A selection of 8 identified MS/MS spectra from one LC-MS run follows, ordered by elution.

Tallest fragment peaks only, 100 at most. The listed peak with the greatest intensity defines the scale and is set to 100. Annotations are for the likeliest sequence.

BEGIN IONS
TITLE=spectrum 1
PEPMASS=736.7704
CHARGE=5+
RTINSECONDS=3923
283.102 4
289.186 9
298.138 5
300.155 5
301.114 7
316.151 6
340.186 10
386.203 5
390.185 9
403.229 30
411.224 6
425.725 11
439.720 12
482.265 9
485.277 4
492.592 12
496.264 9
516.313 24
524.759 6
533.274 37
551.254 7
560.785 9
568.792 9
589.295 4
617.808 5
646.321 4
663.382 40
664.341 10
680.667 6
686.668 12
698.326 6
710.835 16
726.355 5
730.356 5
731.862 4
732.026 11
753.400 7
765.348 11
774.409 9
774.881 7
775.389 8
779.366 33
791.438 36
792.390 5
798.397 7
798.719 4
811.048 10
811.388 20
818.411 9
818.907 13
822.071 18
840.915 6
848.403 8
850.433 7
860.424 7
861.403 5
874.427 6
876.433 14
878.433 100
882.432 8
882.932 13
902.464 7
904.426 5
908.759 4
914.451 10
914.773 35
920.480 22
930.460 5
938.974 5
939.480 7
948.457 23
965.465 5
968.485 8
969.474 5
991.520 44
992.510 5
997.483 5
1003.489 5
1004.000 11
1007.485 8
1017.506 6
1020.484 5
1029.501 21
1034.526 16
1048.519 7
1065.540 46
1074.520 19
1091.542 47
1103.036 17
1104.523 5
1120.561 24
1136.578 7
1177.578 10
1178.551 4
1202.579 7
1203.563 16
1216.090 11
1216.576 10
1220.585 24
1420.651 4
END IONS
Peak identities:
753.40	y6
968.49	y8 +SQ
1065.54	y9 +P
533.27	y9(2+)
1136.58	y10 +A
568.79	y10(2+)
492.59	y13(3+) +PEL
876.43	y15(2+) +EF
551.25	b5
698.33	b6 +F
840.92	b13(2+)
914.45	b14(2+) +F
1029.50	b16(2+) +TE
686.67	b16(3+)
1103.04	b17(2+) +F
1216.09	b19(2+) +PE
811.05	b19(3+)
1048.52	y9-NH3
524.76	y9-NH3(2+)
1020.48	b16-H2O(2+)
283.10	internal ENG-H2O
301.11	internal ENG
340.19	internal PEL
411.22	internal PELA
811.39	b19(3+) iso1
Best hit: IHENGFFKDRHWLFTEFPELAPSQNQNHLK (prob. 0.90)
Elemental formula: C170H243N47O46
Theoretical neutral mass: 3678.8120 Da
Explained intensity: 24%
Residues the ladder does not order: I1-G5, F7-L13, P18-E19, S23-Q24, N25-K30
Probable second peptide in the scan: LGEHNIDVLEGNEQFINAAK, 3+, precursor 737.71. Ions: y3 289.19, b3 300.16, y4 403.23, y5 516.31, y6 663.38, b6 664.34, b7 779.37, y7 791.44, b8 878.43, y8 920.48, b9 991.52, y9 1034.53, y10 1091.54, b10 1120.56, b11 1177.58, y11 1220.59

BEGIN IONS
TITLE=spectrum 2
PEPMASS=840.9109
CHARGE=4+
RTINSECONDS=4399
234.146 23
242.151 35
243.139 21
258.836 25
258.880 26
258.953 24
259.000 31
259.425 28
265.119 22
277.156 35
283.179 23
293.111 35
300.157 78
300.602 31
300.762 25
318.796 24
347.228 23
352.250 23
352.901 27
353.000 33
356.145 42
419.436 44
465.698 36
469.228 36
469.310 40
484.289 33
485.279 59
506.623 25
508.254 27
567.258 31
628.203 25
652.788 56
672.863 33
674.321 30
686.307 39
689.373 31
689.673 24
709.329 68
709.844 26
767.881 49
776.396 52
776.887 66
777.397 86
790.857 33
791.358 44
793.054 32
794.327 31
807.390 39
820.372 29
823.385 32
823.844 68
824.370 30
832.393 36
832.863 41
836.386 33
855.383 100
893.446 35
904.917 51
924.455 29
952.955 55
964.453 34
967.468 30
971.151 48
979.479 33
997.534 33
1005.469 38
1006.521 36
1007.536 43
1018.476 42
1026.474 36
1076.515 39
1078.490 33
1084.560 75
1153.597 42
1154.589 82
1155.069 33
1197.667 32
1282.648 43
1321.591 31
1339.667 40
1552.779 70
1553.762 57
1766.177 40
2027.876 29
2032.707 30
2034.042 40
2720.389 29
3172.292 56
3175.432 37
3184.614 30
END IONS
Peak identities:
234.15	y2 +SK
347.23	y3 +L
484.29	y4 +H
997.53	y9
1084.56	y10 +S
1197.67	y11 +L
1552.78	y14 +PEE
776.89	y14(2+)
465.70	b8(2+)
652.79	b12(2+)
709.33	b13(2+) +I
790.86	b14(2+) +Y
855.38	b15(2+) +E
904.92	b16(2+) +V
1005.47	b27(3+)
356.15	internal PEE
469.23	internal PEEL
791.36	b14(2+) iso1
Best hit: KMGEDMHTIGFGIYEVPEELSGQTNIHLSK (prob. 0.90)
Elemental formula: C147H230N38O48S2
Theoretical neutral mass: 3359.6166 Da
Explained intensity: 25%
Protein: Calpain-2 catalytic subunit (CAPN2, P17655)
Protein positions: 421-450
Residues the ladder does not order: K1-T8, I9-G12, P17-E19, G22-I26, S29-K30

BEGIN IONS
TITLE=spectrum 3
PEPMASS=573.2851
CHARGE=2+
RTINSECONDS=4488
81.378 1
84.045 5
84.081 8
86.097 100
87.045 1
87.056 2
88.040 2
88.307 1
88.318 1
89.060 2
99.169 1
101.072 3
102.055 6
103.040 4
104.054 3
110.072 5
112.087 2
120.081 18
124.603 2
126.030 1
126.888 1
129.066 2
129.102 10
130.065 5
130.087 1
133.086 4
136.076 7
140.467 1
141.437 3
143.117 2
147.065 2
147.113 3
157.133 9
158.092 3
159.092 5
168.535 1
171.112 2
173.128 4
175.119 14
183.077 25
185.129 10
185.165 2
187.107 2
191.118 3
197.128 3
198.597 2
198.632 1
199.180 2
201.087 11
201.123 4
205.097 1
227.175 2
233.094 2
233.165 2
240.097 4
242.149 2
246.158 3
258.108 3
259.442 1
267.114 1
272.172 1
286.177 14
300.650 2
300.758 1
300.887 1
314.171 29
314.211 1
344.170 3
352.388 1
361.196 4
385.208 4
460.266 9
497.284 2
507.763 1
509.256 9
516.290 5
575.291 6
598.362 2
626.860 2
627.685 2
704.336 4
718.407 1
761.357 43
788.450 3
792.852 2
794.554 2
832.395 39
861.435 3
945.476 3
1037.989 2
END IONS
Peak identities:
175.12	y1 +R
361.20	y2 +W
460.27	y3 +V
575.29	y4 +D
704.34	y5 +E
761.36	y6 +G
832.40	y7 +A
945.48	y8 +L
201.09	b2 +[Acetyl]-SA
314.17	b3 +L
385.21	b4 +A
158.09	y1-NH3
344.17	y2-NH3
183.08	b2-H2O
102.06	a1
286.18	a3
101.07	internal AG-CO
129.07	internal AG
157.13	internal AL-CO
185.13	internal AL
240.10	internal AGE-H2O
242.15	internal LAG
258.11	internal AGE
84.05	imm. E-H2O
86.10	imm. L/I
88.04	imm. D
112.09	imm. R-NH3
159.09	imm. W
Best hit: [Acetyl]-SALAGEDVWR (prob. 0.99)
Elemental formula: C50H76N14O17
Theoretical neutral mass: 1144.5513 Da
Explained intensity: 68%
Protein: LIM domain kinase 2 (LIMK2, P53671)
Protein positions: 2-11
Residues the ladder does not order: S1-A2

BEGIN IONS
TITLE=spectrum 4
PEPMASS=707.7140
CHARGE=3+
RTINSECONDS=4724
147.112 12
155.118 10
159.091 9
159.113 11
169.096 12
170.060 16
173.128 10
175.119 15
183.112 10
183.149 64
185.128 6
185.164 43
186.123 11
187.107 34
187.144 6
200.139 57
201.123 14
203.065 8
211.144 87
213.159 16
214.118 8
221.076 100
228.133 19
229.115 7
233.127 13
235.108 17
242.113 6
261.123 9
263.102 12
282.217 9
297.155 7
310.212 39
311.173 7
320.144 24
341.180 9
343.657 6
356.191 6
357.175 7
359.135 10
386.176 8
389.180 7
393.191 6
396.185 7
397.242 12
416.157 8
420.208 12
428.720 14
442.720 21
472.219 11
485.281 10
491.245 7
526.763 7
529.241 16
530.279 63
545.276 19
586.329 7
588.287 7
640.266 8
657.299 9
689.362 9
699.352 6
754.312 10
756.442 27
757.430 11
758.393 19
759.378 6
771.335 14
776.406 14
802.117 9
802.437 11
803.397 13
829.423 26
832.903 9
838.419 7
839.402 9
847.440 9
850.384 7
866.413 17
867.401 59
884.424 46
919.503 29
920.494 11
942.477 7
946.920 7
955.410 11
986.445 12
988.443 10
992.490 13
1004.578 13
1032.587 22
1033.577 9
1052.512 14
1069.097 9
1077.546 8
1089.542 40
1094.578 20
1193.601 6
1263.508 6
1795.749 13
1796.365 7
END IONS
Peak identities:
175.12	y1 +R
588.29	y4 +FHE
758.39	y6 +GI
829.42	y7 +A
992.49	y8 +Y
1089.54	y9 +P
545.28	y9(2+)
756.44	b6
919.50	b7 +Y
1032.59	b8 +L
Best hit: RFLLPEYLPYAGIFHER (prob. 0.90)
Elemental formula: C103H149N25O24
Theoretical neutral mass: 2120.1207 Da
Explained intensity: 13%
Protein: Activating molecule in BECN1-regulated autophagy protein 1 (AMBRA1, Q9C0C7)
Protein positions: 808-824
Residues the ladder does not order: R1-E6, G12-I13, F14-E16

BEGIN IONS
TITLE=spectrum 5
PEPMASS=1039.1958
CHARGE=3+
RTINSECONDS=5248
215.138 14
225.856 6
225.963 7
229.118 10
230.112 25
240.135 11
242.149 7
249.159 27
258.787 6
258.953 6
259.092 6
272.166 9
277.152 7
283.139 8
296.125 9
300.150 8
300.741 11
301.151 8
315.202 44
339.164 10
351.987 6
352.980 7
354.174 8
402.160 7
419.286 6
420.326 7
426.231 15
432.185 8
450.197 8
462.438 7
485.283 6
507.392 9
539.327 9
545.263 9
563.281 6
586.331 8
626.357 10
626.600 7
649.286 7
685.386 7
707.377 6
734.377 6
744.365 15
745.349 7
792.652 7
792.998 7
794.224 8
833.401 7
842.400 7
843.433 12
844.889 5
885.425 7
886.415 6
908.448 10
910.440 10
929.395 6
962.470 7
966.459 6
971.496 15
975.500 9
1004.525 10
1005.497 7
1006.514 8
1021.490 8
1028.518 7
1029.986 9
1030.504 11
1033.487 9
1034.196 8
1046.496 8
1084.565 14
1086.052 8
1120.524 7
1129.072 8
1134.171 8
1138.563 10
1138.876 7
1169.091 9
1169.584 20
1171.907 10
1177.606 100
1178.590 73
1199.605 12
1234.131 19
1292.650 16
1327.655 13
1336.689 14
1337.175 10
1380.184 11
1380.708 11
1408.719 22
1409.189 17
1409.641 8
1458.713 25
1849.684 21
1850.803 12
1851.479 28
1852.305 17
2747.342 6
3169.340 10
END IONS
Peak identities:
315.20	y3 +PAK
685.39	y6 +LQE
971.50	y9 +QAS
1199.61	y11 +DL
908.45	y16(2+)
1129.07	y20(2+)
1177.61	y21(2+) +P
1234.13	y22(2+) +L
1458.71	y27(2+)
301.15	b3 +AQT
649.29	b7
1336.69	b25(2+)
426.23	y4-H2O
1169.09	y21-NH3(2+)
283.14	b3-H2O
744.37	b8-H2O
745.35	b8-NH3
842.40	b9-NH3
1169.58	b12-H2O
1327.66	b25-H2O(2+)
Best hit: AQTGSGFLPSQLLDQNMKDLQASLQEPAK (prob. 0.90)
Elemental formula: C134H219N37O46S
Theoretical neutral mass: 3114.5656 Da
Explained intensity: 31%
Protein: Islet cell autoantigen 1 (ICA1, Q05084)
Protein positions: 419-447
Residues the ladder does not order: A1-Q2, G4-F7, S10-L13, D14-K18, D19-L20, Q21-S23, L24-Q25, P27-K29

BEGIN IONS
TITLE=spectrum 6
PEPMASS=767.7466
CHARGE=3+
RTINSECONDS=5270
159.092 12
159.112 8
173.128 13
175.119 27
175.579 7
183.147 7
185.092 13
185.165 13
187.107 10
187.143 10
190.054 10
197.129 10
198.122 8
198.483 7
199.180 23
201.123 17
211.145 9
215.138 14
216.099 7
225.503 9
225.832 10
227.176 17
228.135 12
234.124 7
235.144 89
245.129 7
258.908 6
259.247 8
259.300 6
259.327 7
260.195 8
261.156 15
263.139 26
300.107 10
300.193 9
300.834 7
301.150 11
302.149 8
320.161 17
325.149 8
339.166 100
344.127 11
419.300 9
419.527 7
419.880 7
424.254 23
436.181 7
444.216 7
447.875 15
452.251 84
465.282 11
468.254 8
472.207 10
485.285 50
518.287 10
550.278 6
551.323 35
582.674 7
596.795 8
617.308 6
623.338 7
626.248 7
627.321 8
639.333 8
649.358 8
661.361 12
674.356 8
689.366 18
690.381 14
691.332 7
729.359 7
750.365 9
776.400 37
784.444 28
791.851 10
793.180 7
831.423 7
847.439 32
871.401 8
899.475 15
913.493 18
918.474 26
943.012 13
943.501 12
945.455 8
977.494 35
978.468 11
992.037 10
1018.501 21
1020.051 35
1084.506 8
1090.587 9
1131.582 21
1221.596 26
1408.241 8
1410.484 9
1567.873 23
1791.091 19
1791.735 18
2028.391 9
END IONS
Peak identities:
261.16	y2 +NK
518.29	y4 +KE
1018.50	y8
1131.58	y9 +L
1567.87	y13
784.44	y13(2+)
943.01	y16(2+) +STE
661.36	y17(3+) +P
1020.05	y18(2+) +G
263.14	b2 +VY
320.16	b3 +G
245.13	b2-H2O
302.15	b3-H2O
235.14	a2
Best hit: VYGPSTEPLLLLEEIEKENK (prob. 0.90)
Elemental formula: C104H169N23O35
Theoretical neutral mass: 2300.2151 Da
Explained intensity: 21%
Protein: NEDD4-binding protein 1 (N4BP1, O75113)
Protein positions: 370-389
Residues the ladder does not order: V1-Y2, S5-E7, P8-L11, E13-E16, K17-E18, N19-K20

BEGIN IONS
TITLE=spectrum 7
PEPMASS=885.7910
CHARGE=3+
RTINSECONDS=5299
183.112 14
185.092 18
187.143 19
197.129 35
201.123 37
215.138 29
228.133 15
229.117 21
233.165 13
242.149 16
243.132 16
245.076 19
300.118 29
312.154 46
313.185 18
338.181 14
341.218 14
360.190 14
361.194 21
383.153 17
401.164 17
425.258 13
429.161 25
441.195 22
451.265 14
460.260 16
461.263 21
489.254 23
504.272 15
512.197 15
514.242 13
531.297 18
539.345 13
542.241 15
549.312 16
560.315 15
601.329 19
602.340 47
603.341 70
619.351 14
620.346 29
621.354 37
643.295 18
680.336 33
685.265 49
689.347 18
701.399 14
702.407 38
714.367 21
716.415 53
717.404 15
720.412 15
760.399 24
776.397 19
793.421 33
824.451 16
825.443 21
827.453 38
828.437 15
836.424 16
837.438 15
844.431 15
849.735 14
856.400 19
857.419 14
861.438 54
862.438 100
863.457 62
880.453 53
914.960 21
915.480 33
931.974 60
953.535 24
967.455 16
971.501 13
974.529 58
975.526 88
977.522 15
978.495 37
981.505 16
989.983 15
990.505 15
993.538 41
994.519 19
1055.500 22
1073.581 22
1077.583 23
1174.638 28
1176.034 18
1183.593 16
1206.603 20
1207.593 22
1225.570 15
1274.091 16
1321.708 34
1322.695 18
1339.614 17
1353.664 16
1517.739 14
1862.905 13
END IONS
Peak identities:
619.35	y5
716.42	y6 +P
863.46	y7 +F
978.50	y8 +D
1077.58	y9 +V
1206.60	y10 +E
1353.66	y11 +F
914.96	y15(2+)
971.50	y16(2+) +L
1207.59	y20(2+)
714.37	b6
827.45	b7 +L
602.34	y5-NH3
857.42	y14-H2O(2+)
993.54	b9-H2O
994.52	b9-NH3
Best hit: LKDEDLLPSKYFEVDFPMIVTR (prob. 0.90)
Elemental formula: C123H191N27O36S
Theoretical neutral mass: 2654.3666 Da
Explained intensity: 18%
Protein: Leucine carboxyl methyltransferase 1 (LCMT1, Q9UIC8)
Protein positions: 108-129
Residues the ladder does not order: L1-K2, D3-L6, P8-Y11, M18-R22
Probable second peptide in the scan: ISHLNDLSIPVDEEDPSEDIFTVLTAEEKQR, 4+, precursor 885.69. Ions: b2 201.12, b3 338.18, b4 451.27, y5 689.35, y7 861.44, y9 1073.58, y10 1174.64

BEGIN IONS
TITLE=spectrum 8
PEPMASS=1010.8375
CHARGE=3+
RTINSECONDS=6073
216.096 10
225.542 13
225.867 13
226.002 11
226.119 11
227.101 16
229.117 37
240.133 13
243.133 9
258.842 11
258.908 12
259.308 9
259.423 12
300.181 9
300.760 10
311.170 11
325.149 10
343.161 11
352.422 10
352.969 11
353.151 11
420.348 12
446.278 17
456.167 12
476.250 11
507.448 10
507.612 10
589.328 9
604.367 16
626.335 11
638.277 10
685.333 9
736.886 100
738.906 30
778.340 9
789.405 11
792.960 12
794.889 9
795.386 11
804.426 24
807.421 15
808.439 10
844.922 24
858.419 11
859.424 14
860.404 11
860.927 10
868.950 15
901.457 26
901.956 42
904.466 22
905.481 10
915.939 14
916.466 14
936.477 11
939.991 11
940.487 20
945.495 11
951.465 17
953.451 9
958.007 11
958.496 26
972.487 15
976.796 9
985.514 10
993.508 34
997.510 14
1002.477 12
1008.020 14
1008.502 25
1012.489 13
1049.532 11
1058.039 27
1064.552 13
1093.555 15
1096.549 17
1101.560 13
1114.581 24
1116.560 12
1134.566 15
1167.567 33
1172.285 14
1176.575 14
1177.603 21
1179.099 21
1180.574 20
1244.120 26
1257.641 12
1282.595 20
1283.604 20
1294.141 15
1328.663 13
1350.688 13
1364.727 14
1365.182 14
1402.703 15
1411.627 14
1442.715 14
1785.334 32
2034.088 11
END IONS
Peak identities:
736.89	y12(2+)
844.92	y14(2+) +TD
901.46	y15(2+) +I
958.01	y16(2+) +L
993.51	y17(2+) +A
1058.04	y18(2+) +E
1114.58	y19(2+) +L
1179.10	y20(2+) +E
1294.14	y22(2+) +TE
229.12	b2 +EV
343.16	b3 +N
1049.53	y18-NH3(2+)
1442.72	y25-NH3(2+)
325.15	b3-H2O
901.96	y15(2+) iso1
Best hit: EVNTTEELEALITDPDEMRMQALLIR (prob. 0.90)
Elemental formula: C128H216N34O46S2
Theoretical neutral mass: 3029.5049 Da
Explained intensity: 26%
Protein: Protein fem-1 homolog A (FEM1A, Q9BSK4)
Protein positions: 353-378
Residues the ladder does not order: E1-V2, T5-E6, T13-D14, P15-R26

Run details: Material from Homo sapiens was analysed. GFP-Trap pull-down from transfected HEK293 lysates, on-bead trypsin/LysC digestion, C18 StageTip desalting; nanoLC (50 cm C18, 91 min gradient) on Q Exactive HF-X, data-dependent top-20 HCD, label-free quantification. The sample: strain: HEK293; material: cell lysate; extract: GFP-Trap affinity pull-down. The proteins had been digested by trypsin. Acquisition details: instrument Q Exactive HF-X, fragmentation HCD.